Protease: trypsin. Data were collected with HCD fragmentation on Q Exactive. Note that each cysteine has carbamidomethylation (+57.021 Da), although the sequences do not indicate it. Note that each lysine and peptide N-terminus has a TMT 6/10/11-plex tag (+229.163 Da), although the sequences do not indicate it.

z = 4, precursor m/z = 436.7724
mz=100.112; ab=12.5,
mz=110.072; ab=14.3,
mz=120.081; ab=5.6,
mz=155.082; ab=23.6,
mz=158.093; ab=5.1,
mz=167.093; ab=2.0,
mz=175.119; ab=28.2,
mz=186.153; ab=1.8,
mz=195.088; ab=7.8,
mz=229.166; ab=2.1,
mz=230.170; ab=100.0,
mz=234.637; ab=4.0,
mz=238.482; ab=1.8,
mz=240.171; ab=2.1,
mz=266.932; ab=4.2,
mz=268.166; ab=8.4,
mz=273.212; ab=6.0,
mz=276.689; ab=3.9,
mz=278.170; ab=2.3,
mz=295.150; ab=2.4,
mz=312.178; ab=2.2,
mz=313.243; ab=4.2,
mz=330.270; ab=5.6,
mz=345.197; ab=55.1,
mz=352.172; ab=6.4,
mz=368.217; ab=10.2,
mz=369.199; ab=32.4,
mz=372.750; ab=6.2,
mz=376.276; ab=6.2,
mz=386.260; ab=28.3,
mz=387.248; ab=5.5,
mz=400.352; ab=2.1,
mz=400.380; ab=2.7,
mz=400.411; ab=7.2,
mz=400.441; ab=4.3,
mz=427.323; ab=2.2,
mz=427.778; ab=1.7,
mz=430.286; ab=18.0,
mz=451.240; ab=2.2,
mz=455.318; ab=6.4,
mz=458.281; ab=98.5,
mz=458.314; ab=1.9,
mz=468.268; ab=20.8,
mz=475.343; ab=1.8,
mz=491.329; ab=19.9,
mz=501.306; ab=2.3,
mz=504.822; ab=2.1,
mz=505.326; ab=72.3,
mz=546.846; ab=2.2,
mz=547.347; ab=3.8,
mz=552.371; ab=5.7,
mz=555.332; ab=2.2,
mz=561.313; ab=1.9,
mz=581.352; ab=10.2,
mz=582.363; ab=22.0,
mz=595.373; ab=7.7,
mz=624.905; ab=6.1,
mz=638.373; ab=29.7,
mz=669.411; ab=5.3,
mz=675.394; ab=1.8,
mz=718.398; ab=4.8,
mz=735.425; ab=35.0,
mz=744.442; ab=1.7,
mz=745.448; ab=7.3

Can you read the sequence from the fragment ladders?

Precursor m/z = 436.7724, charge = 4+, neutral mass = 1743.060 Da.

Starting from water plus a proton (19.018), the y series reads from the C-terminus:
y1 175.119: +156.101 = R
y2 312.178: +137.059 = H
y3 369.199: +57.021 = G
y4 468.268: +99.069 = V
y5 581.352: +113.084 = L/I
y6 638.373: +57.021 = G
y7 735.425: +97.052 = P
From the final y ion to the full peptide (MH+): 1008.64 = a gap, left open

The b ladder begins at 1.007 (a proton) and is read from the N-terminus:
b1 345.197: +344.190 = D with the terminal +229.16
b2 458.281: +113.084 = L/I
b3 555.332: +97.051 = P

Given the precursor mass, the b ion at 555.332 and the y ion at 735.425 break bonds that are 454.32 apart: perhaps K(+229.16) + P (order unknown)

Together the steps give DLP<454.32>PGLVGHR, with each open stretch written as its mass. Any L could be I.

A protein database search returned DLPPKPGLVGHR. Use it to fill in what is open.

454.32 Da is PK(tmt), whose residues add up to 454.311.
The whole peptide comes to 1743.056 Da, against 1743.060 measured.

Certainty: firm, 99%
Annotation: intact tag (230.170) | b2 (458.281) | b5^2 (505.326) | b1 (345.197) | y7 (735.425) | y3 (369.199) | y6 (638.373) | y1 (175.119) | internal-PG (155.082) | b7^2 (582.363) | y4 (468.268) | a2 (430.286) | imm(H) (110.072) | y7^2 (368.217) | y5 (581.352) | internal-PGL (268.166) | internal-GH (195.088) | y9^2 (595.373) | internal-PK (455.318) | y3-17 (352.172) | internal-PPK (552.371) | y1-17 (158.093) | y7-17 (718.398) | y4^2 (234.637) | y2-17 (295.150) | y2 (312.178) | y8^2 (546.846) | b3 (555.332) | y4-17 (451.240) | internal-PK-28 (427.323) | internal-GH-28 (167.093) | internal-PGLVGH (561.313)